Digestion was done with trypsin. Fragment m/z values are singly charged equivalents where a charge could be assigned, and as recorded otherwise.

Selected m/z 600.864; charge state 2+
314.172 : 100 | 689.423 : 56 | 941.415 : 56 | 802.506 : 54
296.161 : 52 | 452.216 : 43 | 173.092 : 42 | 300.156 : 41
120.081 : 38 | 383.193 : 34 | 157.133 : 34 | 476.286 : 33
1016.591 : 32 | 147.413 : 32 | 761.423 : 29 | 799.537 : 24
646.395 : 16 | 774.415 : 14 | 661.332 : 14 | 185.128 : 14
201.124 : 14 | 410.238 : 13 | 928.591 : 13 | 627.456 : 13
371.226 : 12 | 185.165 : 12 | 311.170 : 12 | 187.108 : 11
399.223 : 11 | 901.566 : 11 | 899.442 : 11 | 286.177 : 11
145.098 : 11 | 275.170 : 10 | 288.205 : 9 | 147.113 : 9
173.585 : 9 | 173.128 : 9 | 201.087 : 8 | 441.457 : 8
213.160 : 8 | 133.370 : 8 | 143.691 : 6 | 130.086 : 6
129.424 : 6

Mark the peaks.
y1 (147.11), y2 (275.17), y6 (689.42), y7 (802.51), y8 (901.57), y9 (1016.59), b2 (185.13), b3 (300.16), b4 (399.22), y1-NH3 (130.09), y3-NH3 (371.23), y5-NH3^2 (286.18), a2 (157.13)

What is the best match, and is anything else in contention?
ALDVITSLLQK
How sure: high
Lower-ranked matches: nothing close

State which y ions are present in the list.
y1, y2, y6, y7, y8 and y9.

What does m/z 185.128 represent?
The signal at m/z 185.128 corresponds to b2, namely the first 2 residues (AL), charge 1+.